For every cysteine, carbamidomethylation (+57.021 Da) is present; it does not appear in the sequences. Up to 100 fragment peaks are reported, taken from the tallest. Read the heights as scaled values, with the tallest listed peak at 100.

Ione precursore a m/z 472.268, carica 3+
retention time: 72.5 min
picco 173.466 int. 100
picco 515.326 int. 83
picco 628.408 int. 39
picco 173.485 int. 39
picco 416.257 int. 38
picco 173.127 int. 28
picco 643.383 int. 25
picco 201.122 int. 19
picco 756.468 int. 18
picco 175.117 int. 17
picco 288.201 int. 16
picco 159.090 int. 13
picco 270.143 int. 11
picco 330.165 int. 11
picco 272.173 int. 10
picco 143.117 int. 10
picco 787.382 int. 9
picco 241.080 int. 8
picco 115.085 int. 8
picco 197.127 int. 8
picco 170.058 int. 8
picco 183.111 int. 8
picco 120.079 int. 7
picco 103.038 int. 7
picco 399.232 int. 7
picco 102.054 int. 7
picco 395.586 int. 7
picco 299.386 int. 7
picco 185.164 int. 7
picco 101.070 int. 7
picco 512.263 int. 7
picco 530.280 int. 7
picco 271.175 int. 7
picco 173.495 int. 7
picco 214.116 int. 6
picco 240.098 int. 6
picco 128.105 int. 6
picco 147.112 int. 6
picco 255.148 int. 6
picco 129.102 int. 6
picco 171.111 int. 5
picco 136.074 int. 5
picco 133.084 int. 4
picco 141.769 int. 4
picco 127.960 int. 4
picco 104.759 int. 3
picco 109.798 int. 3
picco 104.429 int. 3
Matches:
#1 VTSLEEQIVQLR (0.99)
Theoretical neutral mass: 1413.7827 Da
Explained intensity: 50%
Backbone bonds with an ion: 8 of 11
Precursor neutral mass: 1413.782 Da
Residues whose order the peaks leave open: V1-T2, S3-E5
Interpreted peaks: 515.326 y4, 628.408 y5, 416.257 y3, 173.127 a2, 201.122 b2, 756.468 y6, 175.117 y1, 288.201 y2, 270.143 b3-H2O, 330.165 int(SLE), 787.382 b7, 183.111 b2-H2O, 399.232 y3-NH3, 102.054 imm(E), 101.070 imm(Q), 512.263 b5-H2O, 530.280 b5, 271.175 y2-NH3

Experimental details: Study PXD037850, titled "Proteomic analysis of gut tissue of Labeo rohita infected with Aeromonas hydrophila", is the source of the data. Organism: Labeo rohita. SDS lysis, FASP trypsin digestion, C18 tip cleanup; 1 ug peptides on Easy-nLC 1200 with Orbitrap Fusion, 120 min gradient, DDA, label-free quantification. Sample details: material: intestine tissue; treatment: vehicle (PBS injection); time: 48 hours post infection. Proteolysis was carried out with trypsin. Recorded with HCD fragmentation (instrument: Orbitrap Fusion).